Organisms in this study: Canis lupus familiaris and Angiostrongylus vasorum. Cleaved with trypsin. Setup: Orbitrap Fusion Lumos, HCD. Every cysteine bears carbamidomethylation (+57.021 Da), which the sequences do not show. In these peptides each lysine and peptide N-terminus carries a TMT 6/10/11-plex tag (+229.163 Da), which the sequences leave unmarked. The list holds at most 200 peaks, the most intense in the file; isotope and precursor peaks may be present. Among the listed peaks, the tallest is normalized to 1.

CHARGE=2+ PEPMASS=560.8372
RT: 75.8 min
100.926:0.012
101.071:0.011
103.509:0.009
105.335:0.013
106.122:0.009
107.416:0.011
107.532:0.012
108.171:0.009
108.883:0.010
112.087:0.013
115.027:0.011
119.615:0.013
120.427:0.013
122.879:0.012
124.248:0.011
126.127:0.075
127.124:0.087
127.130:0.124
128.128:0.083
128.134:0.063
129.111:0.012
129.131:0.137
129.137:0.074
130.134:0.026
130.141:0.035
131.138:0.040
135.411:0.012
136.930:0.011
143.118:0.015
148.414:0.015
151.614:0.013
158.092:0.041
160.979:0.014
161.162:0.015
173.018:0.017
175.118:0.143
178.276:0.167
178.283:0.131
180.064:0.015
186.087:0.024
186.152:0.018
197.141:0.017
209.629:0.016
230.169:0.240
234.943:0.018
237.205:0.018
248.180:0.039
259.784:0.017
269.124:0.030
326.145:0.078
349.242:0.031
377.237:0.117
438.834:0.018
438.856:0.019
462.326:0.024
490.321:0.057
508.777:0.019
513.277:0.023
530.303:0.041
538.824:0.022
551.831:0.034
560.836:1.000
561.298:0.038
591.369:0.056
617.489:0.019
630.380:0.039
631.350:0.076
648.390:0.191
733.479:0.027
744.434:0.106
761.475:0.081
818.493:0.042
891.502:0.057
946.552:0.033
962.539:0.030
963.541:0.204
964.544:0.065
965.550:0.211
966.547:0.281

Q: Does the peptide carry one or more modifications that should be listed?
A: No.

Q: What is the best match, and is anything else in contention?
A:
1) FLTGIGQR: 99%

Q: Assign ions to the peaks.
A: 101.071 [imm Q] | 112.087 [imm R-NH3] | 126.127 [reporter ion] | 127.124 [reporter ion] | 127.130 [reporter ion] | 128.128 [reporter ion] | 128.134 [reporter ion] | 129.131 [reporter ion] | 129.137 [reporter ion] | 130.134 [reporter ion] | 130.141 [reporter ion] | 131.138 [reporter ion] | 158.092 [y1-NH3] | 175.118 [y1] | 230.169 [tag ion] | 349.242 [a1] | 377.237 [b1] | 462.326 [a2] | 490.321 [b2] | 513.277 [y5-NH3] | 530.303 [y5] | 551.831 [parent-H2O++] | 560.836 [parent++] | 591.369 [b3] | 630.380 [b4-H2O] | 631.350 [y6] | 648.390 [b4] | 733.479 [a5] | 744.434 [y7] | 761.475 [b5] | 818.493 [b6] | 946.552 [b7]